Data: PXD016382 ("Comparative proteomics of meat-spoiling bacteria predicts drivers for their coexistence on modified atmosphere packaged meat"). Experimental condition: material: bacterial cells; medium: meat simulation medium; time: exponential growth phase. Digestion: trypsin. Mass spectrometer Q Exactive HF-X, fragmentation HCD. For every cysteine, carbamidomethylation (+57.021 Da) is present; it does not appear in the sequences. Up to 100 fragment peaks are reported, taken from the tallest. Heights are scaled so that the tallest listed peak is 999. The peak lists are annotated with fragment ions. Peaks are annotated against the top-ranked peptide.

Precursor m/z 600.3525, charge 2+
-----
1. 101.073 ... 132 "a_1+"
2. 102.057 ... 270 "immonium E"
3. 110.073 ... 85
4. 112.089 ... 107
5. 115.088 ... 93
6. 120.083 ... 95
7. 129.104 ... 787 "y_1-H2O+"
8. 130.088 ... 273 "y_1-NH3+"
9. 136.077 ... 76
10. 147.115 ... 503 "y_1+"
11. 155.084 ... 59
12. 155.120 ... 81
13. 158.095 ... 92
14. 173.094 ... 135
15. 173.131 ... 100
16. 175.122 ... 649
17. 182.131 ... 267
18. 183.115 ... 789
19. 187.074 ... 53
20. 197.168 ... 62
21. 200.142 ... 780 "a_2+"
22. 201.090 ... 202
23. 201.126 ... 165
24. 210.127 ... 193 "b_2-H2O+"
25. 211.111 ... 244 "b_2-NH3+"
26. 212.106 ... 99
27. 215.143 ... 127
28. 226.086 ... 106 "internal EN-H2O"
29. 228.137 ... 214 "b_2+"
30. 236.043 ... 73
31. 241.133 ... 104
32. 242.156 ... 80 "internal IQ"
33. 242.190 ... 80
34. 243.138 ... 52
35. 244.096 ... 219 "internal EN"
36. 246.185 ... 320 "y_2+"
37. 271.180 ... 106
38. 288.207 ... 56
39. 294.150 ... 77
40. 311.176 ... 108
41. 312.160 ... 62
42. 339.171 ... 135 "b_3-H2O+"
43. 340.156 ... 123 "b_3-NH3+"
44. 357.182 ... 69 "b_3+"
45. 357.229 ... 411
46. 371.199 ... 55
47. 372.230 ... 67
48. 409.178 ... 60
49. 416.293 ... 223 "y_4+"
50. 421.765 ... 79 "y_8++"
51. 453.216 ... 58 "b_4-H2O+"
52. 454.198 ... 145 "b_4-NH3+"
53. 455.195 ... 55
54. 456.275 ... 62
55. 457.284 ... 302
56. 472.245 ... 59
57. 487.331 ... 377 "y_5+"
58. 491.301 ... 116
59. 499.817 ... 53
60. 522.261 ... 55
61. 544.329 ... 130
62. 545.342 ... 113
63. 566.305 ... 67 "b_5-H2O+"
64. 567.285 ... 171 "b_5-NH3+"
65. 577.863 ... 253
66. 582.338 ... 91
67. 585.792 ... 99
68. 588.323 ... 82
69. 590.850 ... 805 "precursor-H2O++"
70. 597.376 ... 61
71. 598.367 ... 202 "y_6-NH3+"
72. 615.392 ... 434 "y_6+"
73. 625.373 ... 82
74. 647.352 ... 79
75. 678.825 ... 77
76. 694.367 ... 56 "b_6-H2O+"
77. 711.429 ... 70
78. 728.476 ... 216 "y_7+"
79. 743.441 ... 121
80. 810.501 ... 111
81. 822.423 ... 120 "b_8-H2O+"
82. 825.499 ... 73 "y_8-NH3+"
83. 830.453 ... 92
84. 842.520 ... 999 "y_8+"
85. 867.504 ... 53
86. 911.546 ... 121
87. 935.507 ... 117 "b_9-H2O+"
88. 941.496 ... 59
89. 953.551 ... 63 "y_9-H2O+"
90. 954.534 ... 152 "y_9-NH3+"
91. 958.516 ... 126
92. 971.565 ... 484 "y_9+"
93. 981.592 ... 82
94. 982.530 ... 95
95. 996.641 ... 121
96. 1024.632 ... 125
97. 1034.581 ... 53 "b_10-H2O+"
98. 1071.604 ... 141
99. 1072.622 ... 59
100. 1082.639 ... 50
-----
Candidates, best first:
  QVENIQAGLVK via the M+1 peak | strong
Chemical formula: C52H91N15O17 | Intensity explained: 54% | Residues whose order the peaks leave open: Q1-V2, G8-L9